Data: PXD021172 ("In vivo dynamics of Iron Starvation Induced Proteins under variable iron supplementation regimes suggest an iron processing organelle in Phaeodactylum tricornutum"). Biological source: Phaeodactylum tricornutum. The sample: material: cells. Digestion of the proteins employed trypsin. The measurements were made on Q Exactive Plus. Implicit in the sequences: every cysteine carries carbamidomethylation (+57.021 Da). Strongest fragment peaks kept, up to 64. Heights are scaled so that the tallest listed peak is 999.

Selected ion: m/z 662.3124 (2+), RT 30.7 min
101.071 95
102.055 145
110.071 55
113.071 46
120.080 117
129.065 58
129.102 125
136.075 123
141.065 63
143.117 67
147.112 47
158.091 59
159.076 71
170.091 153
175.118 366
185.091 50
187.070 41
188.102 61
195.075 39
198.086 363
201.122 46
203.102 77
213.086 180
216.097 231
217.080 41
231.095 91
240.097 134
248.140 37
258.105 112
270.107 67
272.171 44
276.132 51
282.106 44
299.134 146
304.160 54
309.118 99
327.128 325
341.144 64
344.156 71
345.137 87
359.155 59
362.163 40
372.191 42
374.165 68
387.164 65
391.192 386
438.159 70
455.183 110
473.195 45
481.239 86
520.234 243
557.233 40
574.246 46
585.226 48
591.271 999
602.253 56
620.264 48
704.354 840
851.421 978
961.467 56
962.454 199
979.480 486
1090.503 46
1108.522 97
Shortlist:
1) GGTEQFIAESER 99%
Mods: none
Precursor mass error: -0.0 ppm
Backbone bonds with an ion: 9 of 11
Protein's organism: Phaeodactylum tricornutum
Neutral mass: 1322.610 Da
Fragment assignments: y(1) (175.118), y(2) (304.160), y(3) (391.192), y(4) (520.234), y(5) (591.271), y(6) (704.354), y(7) (851.421), y(8) (979.480), y(9) (1108.522), b(3) (216.097), b(4) (345.137), b(5) (473.195), b(6) (620.264), y(1)-NH3 (158.091), y(3)-NH3 (374.165), y(5)-NH3 (574.246), y(8)-H2O (961.467), y(8)-NH3 (962.454), y(8)-H2O^2+ (481.239), y(9)-H2O (1090.503), b(3)-H2O (198.086), b(4)-H2O (327.128), b(5)-H2O (455.183), b(6)-H2O (602.253), a(3) (188.102), internal GT-H2O (141.065), internal GT (159.076), internal TE-CO (203.102), internal TE-H2O (213.086), internal ES (217.080), internal TE (231.095), internal EQ-H2O (240.097), internal QF-CO (248.140), internal EQ (258.105), internal QF (276.132), internal TEQ-H2O (341.144), internal TEQ (359.155), Imm-Q (101.071), Imm-E (102.055), Imm-F (120.080)